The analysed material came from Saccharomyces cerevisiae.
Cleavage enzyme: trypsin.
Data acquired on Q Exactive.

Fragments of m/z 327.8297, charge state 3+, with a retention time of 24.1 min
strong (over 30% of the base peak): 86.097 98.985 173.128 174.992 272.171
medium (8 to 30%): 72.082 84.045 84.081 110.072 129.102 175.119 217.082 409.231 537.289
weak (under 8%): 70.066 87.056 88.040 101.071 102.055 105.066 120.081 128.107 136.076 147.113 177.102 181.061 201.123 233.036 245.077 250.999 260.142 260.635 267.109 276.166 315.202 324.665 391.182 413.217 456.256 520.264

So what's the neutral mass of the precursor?
First m/z − 1.00728, then × 3: 980.467 Da.

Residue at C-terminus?
The residue is arginine (R).

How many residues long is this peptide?
Residues: 8.

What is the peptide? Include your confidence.
SIDEQHPR - 0.99

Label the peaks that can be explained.
70.066 (immonium P) | 84.045 (immonium E-H2O) | 86.097 (immonium L/I) | 88.040 (immonium D) | 101.071 (immonium Q) | 102.055 (immonium E) | 110.072 (immonium H) | 173.128 (a2+) | 175.119 (y1+) | 201.123 (b2+) | 217.082 (int DE-CO) | 245.077 (int DE) | 260.635 (y4-NH3++) | 272.171 (y2+) | 324.665 (y5-H2O++) | 391.182 (y6++) | 409.231 (y3+) | 520.264 (y4-NH3+) | 537.289 (y4+)

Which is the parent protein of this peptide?
Pyruvate decarboxylase isozyme 3 (PDC6, P26263), residues 251 to 258; number of other genes with the same peptide: 1.

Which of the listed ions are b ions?
b2.

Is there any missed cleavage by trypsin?
No site was missed.